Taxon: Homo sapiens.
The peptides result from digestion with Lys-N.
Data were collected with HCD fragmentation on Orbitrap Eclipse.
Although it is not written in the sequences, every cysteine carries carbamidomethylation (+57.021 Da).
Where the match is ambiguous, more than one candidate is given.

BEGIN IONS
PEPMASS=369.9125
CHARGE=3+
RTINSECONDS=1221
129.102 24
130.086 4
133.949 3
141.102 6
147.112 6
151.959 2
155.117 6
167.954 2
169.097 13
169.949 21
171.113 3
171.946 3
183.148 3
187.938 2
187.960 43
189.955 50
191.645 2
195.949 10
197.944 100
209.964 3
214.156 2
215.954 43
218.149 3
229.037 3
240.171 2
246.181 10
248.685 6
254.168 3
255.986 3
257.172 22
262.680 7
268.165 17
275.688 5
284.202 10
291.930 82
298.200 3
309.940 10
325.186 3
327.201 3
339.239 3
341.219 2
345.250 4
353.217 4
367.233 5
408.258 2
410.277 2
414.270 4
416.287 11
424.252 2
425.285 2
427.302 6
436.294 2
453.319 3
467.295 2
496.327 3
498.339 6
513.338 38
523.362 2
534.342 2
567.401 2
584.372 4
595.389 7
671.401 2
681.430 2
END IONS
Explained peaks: {"b(2)²⁺": 129.102, "y(1)-NH3": 130.086, "y(1)": 147.112, "b(4)²⁺": 214.156, "b(2)-NH3": 240.171, "y(2)": 246.181, "b(5)-NH3²⁺": 254.168, "y(5)²⁺": 257.172, "b(5)²⁺": 262.680, "int VAP": 268.165, "b(6)²⁺": 298.200, "b(3)-NH3": 339.239, "y(7)²⁺": 341.219, "y(3)": 345.250, "int PAVV": 367.233, "b(4)-NH3": 410.277, "y(4)": 416.287, "b(4)": 427.302, "y(5)": 513.338, "y(6)": 584.372, "b(6)": 595.389, "y(7)": 681.430}
Assignment: KKVAPAPAVVK (prob. 99%)
Modified residues: none | Chemical formula: C52H94N14O12 | Theoretical neutral mass: 1106.7176 Da | Error: -1.7 ppm | Cleavages seen: 8 of 10 | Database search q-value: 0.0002 | Source protein: Large ribosomal subunit protein eL8 (RPL7A, P62424) | Taxon: Homo sapiens | Observed mass: 1106.716 Da | Residues the ladder does not order: V3-A4